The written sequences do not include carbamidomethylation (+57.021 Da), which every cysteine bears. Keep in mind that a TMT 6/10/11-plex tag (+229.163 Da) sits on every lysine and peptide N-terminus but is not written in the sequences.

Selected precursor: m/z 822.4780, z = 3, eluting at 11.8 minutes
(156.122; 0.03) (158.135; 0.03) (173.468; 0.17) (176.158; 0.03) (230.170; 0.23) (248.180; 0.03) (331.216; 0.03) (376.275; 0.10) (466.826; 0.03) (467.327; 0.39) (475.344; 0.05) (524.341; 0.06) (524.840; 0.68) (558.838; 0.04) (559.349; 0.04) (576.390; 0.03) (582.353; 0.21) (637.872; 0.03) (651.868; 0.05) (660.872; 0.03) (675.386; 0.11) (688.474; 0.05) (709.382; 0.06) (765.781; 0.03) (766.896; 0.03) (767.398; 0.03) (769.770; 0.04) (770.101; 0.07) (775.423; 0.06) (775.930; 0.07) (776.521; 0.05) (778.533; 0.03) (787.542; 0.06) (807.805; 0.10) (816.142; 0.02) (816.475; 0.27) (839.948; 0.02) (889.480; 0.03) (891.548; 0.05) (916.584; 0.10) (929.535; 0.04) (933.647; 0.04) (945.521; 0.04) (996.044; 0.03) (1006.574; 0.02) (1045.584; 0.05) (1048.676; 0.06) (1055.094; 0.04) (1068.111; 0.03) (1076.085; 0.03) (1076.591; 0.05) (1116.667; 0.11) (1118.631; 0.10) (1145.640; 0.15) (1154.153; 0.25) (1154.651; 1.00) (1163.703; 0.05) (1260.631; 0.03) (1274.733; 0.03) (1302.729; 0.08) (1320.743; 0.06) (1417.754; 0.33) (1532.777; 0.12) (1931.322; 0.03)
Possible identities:
1. TKVEAEGEN[+0.9840]DKTVK (prob. 99%)
PTMs: deamidation on N9 | Formula: C96[13C]16H189N21[15N]4O35 | Theoretical neutral mass: 2464.4196 Da | Matched intensity: 58% | Backbone bonds with an ion: 11 of 13 | Species: Chaetomium thermophilum | Observed mass: 2464.412 Da | Residues whose order the peaks leave open: A5-E6, G7-E8
Annotated peaks:
| m/z | ion |
|---|---|
| 230.170 | cleaved tag |
| 331.216 | b1 |
| 376.275 | y1 |
| 467.327 | y4++ |
| 475.344 | y2 |
| 524.840 | y5++ |
| 558.838 | b6++ |
| 576.390 | y3 |
| 582.353 | y6++ |
| 637.872 | y7-H2O++ |
| 651.868 | b8++ |
| 675.386 | y8++ |
| 688.474 | b2 |
| 709.382 | b9++ |
| 766.896 | b10++ |
| 767.398 | b10++ 13C |
| 775.423 | y10++ |
| 775.930 | y10++ 13C |
| 787.542 | b3 |
| 816.475 | precursor-H2O+++ |
| 839.948 | y11++ |
| 889.480 | y12++ |
| 916.584 | b4 |
| 933.647 | y4 |
| 945.521 | b11++ |
| 996.044 | b12++ |
| 1045.584 | b13++ |
| 1048.676 | y5 |
| 1068.111 | y13++ |
| 1116.667 | b6 |
| 1163.703 | y6 |
| 1274.733 | y7-H2O |
| 1302.729 | b8 |
| 1417.754 | b9 |
| 1532.777 | b10 |

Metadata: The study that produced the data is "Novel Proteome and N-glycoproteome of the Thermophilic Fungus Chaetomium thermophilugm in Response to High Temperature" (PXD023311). Organism(s): Thermochaetoides thermophila. Sample conditions: strain: CGMCC 3.17990; material: mycelium; medium: CCM medium; time: 3 days growth; temperature: 30, 50 and 55 °C mixed in one TMT set; fraction: 9. Proteolytic enzyme: trypsin. The spectra come from Q Exactive Plus, and fragmentation was by HCD.